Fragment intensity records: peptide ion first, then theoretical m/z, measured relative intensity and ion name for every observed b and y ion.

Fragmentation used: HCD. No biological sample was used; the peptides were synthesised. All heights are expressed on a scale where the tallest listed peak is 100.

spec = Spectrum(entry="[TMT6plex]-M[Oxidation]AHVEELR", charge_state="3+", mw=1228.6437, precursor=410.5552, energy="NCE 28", data=[(175.119,23,"y1"),(288.203,71,"y2"),(293.154,100,"b3++"),(323.182,17,"y5++"),(342.689,12,"b4++"),(377.206,9,"b1"),(391.711,12,"y6++"),(407.210,19,"b5++"),(417.246,36,"y3"),(427.230,10,"y7++"),(448.243,19,"b2"),(471.731,18,"b6++"),(528.273,10,"b7++"),(546.288,97,"y4"),(585.302,20,"b3"),(645.357,58,"y5"),(782.416,2,"y6"),(853.453,1,"y7")])

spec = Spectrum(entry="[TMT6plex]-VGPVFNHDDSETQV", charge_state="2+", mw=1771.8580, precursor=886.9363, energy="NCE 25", data=[(246.145,6,"y2"),(329.239,10,"b1"),(347.193,9,"y3"),(386.260,4,"b2"),(490.779,4,"b7++"),(548.293,9,"b8++"),(563.267,3,"y5"),(582.381,9,"b4"),(605.806,24,"b9++"),(649.322,14,"b10++"),(678.294,2,"y6"),(713.844,61,"b11++"),(729.450,9,"b5"),(764.367,57,"b12++"),(793.321,2,"y7"),(828.397,100,"b13++"),(843.493,15,"b6"),(930.380,7,"y8"),(980.552,11,"b7"),(1044.423,4,"y9"),(1095.578,6,"b8"),(1191.491,3,"y10"),(1210.605,7,"b9"),(1297.637,2,"b10"),(1387.612,1,"y12"),(1426.680,7,"b11"),(1444.634,4,"y13"),(1527.728,3,"b12")])

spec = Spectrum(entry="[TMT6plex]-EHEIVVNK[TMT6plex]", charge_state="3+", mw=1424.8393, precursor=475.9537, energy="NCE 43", data=[(248.639,45,"b2++"),(313.161,89,"b3++"),(359.213,49,"b1"),(369.703,18,"b4++"),(376.276,37,"y1"),(490.319,74,"y2"),(496.272,100,"b2"),(589.387,49,"y3"),(625.314,99,"b3"),(688.456,17,"y4"),(738.398,14,"b4"),(801.540,1,"y5"),(837.467,3,"b5")])

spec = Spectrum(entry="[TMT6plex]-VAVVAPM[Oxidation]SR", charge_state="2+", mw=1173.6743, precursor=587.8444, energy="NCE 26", data=[(175.119,78,"y1"),(262.151,7,"y2"),(329.239,100,"b1"),(400.276,44,"b2"),(499.344,52,"b3"),(577.276,22,"y5"),(598.413,41,"b4"),(669.450,92,"b5"),(676.345,36,"y6"),(775.413,24,"y7"),(846.450,66,"y8"),(913.538,6,"b7"),(1000.570,36,"b8")])

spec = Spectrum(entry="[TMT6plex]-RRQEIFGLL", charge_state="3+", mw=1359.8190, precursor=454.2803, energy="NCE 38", data=[(132.102,33,"y1"),(245.186,3,"y2"),(271.690,2,"b2++"),(335.719,5,"b3++"),(400.240,39,"b4++"),(456.782,9,"b5++"),(530.317,24,"b6++"),(558.827,100,"b7++"),(615.369,6,"b8++"),(1116.648,2,"b7")])

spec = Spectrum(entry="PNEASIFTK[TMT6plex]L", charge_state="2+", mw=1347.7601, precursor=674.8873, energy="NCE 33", data=[(132.102,2,"y1"),(212.103,46,"b2"),(341.146,51,"b3"),(412.183,35,"b4"),(489.360,22,"y2"),(499.215,16,"b5"),(590.407,44,"y3"),(609.340,7,"b9++"),(612.299,6,"b6"),(737.476,100,"y4"),(850.560,34,"y5"),(937.592,53,"y6"),(1008.629,27,"y7"),(1137.672,17,"y8"),(1251.715,7,"y9")])

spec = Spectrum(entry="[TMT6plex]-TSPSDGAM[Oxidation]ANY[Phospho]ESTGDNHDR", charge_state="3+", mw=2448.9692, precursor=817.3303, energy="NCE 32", data=[(175.119,26,"y1"),(290.146,18,"y2"),(331.218,4,"b1"),(357.152,3,"y6++"),(407.676,6,"y7++"),(418.250,22,"b2"),(427.205,14,"y3"),(451.192,14,"y8++"),(515.713,7,"y9++"),(541.248,39,"y4"),(602.335,16,"b4"),(637.228,12,"y10++"),(656.275,12,"y5"),(694.249,32,"y11++"),(713.296,32,"y6"),(717.362,53,"b5"),(729.768,34,"y12++"),(774.383,43,"b6"),(803.285,15,"y13++"),(814.344,28,"y7"),(845.420,100,"b7"),(867.315,9,"y15++"),(901.376,56,"y8"),(992.456,39,"b8"),(1030.418,48,"y9"),(1063.493,29,"b9"),(1138.436,6,"b19++"),(1177.536,7,"b10"),(1273.448,25,"y10"),(1387.491,17,"y11"),(1458.528,11,"y12")])

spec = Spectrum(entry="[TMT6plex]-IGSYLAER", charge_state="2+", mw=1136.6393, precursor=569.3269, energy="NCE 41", data=[(175.119,100,"y1"),(304.162,8,"y2"),(343.254,17,"b1"),(375.199,11,"y3"),(400.276,12,"b2"),(487.308,49,"b3"),(650.371,83,"b4"),(738.378,5,"y6"),(763.455,41,"b5"),(795.400,35,"y7"),(834.492,18,"b6")])

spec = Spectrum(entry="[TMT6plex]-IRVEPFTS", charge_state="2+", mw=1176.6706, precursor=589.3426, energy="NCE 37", data=[(106.050,4,"y1"),(207.098,46,"y2"),(343.254,8,"b1"),(364.237,100,"b4++"),(412.763,58,"b5++"),(451.219,13,"y4"),(486.297,53,"b6++"),(499.355,6,"b2"),(536.821,42,"b7++"),(598.424,5,"b3"),(727.466,22,"b4"),(835.431,5,"y7"),(971.588,18,"b6")])

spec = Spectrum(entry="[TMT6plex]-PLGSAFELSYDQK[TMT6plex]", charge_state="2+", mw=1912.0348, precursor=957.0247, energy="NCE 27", data=[(327.223,1,"b1"),(376.276,19,"y1"),(440.307,26,"b2"),(497.328,12,"b3"),(504.334,100,"y2"),(584.361,11,"b4"),(619.361,10,"y3"),(655.398,14,"b5"),(782.425,5,"y4"),(802.466,8,"b6"),(869.457,11,"y5"),(931.509,14,"b7"),(982.541,10,"y6"),(1044.593,8,"b8"),(1111.583,4,"y7"),(1131.625,3,"b9"),(1258.652,5,"y8"),(1329.689,3,"y9"),(1409.715,16,"b11"),(1416.721,2,"y10"),(1473.742,3,"y11"),(1537.774,1,"b12")])

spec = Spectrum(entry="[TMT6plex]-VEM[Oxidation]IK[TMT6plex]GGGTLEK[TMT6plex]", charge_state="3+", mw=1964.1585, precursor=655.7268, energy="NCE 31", data=[(329.239,99,"b1"),(376.276,100,"y1"),(458.281,82,"b2"),(505.318,49,"y2"),(538.333,66,"b5++"),(566.844,19,"b6++"),(595.354,29,"b7++"),(605.317,16,"b3"),(618.402,49,"y3"),(624.390,90,"y8++"),(674.389,27,"b9++"),(680.932,49,"y9++"),(718.401,22,"b4"),(719.450,22,"y4"),(730.931,19,"b10++"),(754.450,55,"y10++"),(776.472,26,"y5"),(795.452,68,"b11++"),(818.971,96,"y11++"),(833.493,30,"y6"),(890.514,91,"y7"),(1247.772,6,"y8"),(1589.897,10,"b11")])

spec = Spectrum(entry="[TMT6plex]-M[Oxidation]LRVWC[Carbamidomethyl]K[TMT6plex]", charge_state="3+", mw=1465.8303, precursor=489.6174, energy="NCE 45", data=[(268.657,2,"y2++"),(323.699,2,"b3++"),(361.696,3,"y3++"),(376.276,68,"y1"),(377.206,10,"b1"),(489.281,18,"y5++"),(490.290,7,"b2"),(536.306,100,"y2"),(545.823,21,"y6++"),(722.386,43,"y3"),(821.454,18,"y4")])